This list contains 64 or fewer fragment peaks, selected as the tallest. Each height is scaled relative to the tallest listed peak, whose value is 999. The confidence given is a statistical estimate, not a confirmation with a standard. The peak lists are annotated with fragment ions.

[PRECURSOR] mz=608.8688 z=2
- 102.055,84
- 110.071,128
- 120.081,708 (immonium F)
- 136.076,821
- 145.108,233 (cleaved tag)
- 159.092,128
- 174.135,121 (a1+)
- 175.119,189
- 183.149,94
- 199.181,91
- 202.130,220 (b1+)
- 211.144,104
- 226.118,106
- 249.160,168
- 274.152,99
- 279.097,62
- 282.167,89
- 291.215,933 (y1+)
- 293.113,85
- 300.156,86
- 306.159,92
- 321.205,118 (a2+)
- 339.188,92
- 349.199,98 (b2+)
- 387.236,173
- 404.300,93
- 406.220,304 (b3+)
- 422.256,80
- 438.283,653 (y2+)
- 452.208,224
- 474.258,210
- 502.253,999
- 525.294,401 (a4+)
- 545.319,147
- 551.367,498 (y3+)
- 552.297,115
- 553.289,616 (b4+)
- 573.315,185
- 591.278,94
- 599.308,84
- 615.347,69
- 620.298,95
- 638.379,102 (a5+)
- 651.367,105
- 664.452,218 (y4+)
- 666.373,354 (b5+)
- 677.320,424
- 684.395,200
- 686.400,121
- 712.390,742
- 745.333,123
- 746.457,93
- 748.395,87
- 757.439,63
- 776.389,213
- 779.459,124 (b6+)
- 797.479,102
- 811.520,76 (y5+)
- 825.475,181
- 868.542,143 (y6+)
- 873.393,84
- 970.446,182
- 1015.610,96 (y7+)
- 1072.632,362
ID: [+144.1021]-GFGFILFK[+144.1021] (99%)
Mods: an iTRAQ 4-plex tag on the N-terminus and an iTRAQ 4-plex tag on K8
Molecular formula: C57[13C]6H93N11[15N]2O11
Bond coverage: 7 of 7
Measured neutral mass: 1215.723 Da
Stretches of unproven order: none

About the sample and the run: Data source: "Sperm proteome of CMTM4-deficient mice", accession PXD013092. Sampled organism(s): Mus musculus. The sample: material: sperm; itraq mix: Cmtm4 knockout and wild type. The digest was prepared with trypsin. Data acquired on Q Exactive.